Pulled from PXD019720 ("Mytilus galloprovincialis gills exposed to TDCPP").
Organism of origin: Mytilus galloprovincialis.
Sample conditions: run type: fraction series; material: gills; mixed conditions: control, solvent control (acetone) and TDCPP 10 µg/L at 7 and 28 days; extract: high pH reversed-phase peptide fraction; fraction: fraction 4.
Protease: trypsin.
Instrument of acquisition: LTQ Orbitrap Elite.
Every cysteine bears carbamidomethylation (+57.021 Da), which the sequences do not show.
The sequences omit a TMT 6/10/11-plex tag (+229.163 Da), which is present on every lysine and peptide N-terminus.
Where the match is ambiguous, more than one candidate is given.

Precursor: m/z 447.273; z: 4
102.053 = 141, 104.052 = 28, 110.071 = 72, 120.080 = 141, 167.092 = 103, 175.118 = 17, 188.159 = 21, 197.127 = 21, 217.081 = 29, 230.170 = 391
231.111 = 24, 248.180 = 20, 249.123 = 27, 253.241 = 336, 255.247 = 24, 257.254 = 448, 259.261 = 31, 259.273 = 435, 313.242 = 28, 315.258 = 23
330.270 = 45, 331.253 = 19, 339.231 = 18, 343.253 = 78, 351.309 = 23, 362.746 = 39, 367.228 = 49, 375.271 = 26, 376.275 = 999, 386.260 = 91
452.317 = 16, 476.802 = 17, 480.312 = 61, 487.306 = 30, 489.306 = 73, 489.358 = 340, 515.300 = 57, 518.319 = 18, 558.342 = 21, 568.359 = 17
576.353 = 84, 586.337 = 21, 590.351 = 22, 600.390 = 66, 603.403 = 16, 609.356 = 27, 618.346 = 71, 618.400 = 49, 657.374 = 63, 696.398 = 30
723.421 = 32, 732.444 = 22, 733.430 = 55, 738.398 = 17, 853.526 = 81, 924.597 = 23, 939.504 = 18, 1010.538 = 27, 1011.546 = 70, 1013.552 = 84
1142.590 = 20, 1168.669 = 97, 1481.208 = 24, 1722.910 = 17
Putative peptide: HKEVTDELK
Probability correct: 0.99
Formula: C71[13C]12H139N16[15N]3O23
Monoisotopic mass: 1785.0605 Da
Cleavages seen: 8 of 8
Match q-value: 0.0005
Source protein: Spectrin beta chain (MGAL_10B079156, A0A8B6DFL6)
Position in protein: 785-793
Taxon: Mytilus galloprovincialis
Precursor neutral mass: 1785.063 Da
Assignments: 102.053 is Imm-E | 110.071 is Imm-H | 230.170 is tag ion | 339.231 is a1 | 362.746 is b2(2+) | 367.228 is b1 | 376.275 is y1 | 476.802 is b4(2+) | 489.358 is y2 | 518.319 is b5-H2O(2+) | 600.390 is y3-H2O | 618.400 is y3 | 733.430 is y4 | 853.526 is b3 | 1168.669 is b6